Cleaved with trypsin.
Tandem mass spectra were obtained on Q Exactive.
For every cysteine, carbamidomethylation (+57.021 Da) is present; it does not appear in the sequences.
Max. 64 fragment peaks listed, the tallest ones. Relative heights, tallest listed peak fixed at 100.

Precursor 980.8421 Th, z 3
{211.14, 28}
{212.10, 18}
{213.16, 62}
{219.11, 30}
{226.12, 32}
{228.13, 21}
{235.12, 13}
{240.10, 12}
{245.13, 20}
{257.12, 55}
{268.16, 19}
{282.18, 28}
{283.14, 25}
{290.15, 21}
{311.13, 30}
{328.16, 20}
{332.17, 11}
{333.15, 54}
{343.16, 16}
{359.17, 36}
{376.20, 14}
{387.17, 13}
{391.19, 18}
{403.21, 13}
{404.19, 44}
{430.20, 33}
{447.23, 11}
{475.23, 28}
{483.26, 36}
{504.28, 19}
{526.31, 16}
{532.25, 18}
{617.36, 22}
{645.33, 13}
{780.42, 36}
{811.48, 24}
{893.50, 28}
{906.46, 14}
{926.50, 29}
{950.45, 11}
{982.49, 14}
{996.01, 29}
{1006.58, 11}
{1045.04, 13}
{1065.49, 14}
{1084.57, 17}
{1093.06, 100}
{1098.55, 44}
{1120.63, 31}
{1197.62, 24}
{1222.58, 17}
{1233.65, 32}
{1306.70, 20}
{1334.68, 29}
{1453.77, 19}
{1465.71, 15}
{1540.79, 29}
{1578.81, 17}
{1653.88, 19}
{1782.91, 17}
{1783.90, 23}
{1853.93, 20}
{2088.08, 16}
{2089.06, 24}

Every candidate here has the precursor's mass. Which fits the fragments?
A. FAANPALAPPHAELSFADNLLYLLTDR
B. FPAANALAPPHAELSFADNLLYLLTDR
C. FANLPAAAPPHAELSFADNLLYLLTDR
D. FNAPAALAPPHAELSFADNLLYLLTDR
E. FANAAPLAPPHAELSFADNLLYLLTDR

Option E.

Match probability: 99%
What each peak is: 211.14 = internal-PL, 219.11 = b2, 228.13 = internal-NL, 235.12 = internal-PH, 257.12 = internal-ANA, 282.18 = internal-APL, 290.15 = y2, 328.16 = internal-ANAA, 332.17 = internal-PPH, 333.15 = b3, 343.16 = internal-DNL, 376.20 = a4, 387.17 = b4-NH3, 391.19 = y3, 403.21 = internal-APPH, 404.19 = b4, 447.23 = a5, 475.23 = b5, 504.28 = y4, 532.25 = internal-PPHAE, 617.36 = y5, 645.33 = y11-NH3++, 780.42 = y6, 893.50 = y7, 996.01 = y17++, 1006.58 = y8, 1084.57 = y19-NH3++, 1093.06 = y19++, 1120.63 = y9, 1233.65 = y22++, 1306.70 = y11, 1453.77 = y12, 1540.79 = y13, 1653.88 = y14, 1782.91 = y15, 1783.90 = y15 isotope, 1853.93 = y16, 2088.08 = y18